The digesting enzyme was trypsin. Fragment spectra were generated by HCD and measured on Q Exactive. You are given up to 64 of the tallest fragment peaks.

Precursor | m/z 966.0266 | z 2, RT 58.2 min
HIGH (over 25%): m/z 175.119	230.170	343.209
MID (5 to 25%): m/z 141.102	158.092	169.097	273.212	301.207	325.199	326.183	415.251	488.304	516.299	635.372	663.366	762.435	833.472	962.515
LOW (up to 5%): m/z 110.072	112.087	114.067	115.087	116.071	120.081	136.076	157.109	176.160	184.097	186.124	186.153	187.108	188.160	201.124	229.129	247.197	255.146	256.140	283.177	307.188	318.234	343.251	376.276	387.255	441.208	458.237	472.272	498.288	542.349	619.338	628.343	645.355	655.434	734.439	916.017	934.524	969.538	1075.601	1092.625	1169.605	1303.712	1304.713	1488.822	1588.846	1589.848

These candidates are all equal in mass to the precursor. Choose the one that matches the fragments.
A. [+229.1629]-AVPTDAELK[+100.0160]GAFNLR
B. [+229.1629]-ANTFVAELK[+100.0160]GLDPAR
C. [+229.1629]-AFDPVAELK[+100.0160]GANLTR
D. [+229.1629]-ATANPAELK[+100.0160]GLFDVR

B. Matched b and y ions per candidate: 2 for A, 15 for B, 2 for C and 2 for D.

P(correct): 0.90
Labelled peaks: 112.087: R-NH3 immonium | 120.081: F immonium | 141.102: internal PA-CO | 157.109: y1-H2O+ | 158.092: y1-NH3+ | 169.097: internal PA | 175.119: y1+ | 229.129: y2-NH3+ | 230.170: tag ion | 273.212: a1+ | 301.207: b1+ | 325.199: y3-H2O+ | 326.183: y3-NH3+ | 343.209: y3+ | 387.255: a2+ | 415.251: b2+ | 441.208: y4-NH3+ | 458.237: y4+ | 488.304: a3+ | 498.288: b3-H2O+ | 516.299: b3+ | 628.343: y6+ | 635.372: a4+ | 645.355: b4-H2O+ | 663.366: b4+ | 734.439: a5+ | 762.435: b5+ | 833.472: b6+ | 934.524: a7+ | 962.515: b7+ | 969.538: y8+ | 1075.601: b8+ | 1303.712: b9+ | 1304.713: b9+ isotope | 1588.846: b12+ | 1589.848: b12+ isotope